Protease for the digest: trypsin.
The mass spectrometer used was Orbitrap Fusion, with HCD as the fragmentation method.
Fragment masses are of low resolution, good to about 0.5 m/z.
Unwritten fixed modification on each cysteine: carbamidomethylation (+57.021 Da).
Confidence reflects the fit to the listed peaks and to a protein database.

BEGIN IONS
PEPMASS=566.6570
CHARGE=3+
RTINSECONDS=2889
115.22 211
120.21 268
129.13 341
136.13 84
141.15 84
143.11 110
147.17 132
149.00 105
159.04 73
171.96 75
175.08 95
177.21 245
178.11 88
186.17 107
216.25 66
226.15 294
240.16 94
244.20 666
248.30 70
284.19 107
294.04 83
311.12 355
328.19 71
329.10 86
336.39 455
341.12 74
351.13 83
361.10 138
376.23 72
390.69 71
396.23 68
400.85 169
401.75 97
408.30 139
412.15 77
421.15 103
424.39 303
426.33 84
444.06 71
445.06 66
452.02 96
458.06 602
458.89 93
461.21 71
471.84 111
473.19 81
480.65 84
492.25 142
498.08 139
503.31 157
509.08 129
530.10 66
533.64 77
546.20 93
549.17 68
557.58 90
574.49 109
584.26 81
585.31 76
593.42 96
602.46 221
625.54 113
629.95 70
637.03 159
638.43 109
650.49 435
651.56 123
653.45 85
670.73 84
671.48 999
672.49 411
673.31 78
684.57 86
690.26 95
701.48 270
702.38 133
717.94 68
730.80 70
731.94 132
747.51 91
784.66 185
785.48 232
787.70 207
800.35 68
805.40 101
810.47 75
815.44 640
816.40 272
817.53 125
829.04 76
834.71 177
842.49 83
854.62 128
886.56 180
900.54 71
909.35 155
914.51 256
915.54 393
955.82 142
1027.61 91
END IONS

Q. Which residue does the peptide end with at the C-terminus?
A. K (lysine).

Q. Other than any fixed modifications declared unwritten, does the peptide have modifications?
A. No, none to report.

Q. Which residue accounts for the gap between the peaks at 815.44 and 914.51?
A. Observed 99.07, residue mass 99.07, matched to valine (V).

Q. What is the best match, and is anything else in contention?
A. ARDTASVNVLPAAAITK
Match confidence: 99%

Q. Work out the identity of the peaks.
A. y1 = 147.17 | y2 = 248.30 | y5 = 503.31 | y6 = 574.49 | y7 = 671.48 | y7++ = 336.39 | y8 = 784.66 | y11++ = 549.17 | b6 = 602.46 | b7 = 701.48 | b8 = 815.44 | b8++ = 408.30 | b9 = 914.51 | b9++ = 458.06 | b10 = 1027.61 | y1-H2O = 129.13 | y7-H2O = 653.45 | b4-H2O = 426.33 | y7 isotope = 672.49 | b7 isotope = 702.38 | b8 isotope = 816.40

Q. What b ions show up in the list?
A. b6, b7, b8, b9 and b10.

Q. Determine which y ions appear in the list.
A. y1, y2, y5, y6, y7, y8 and y11.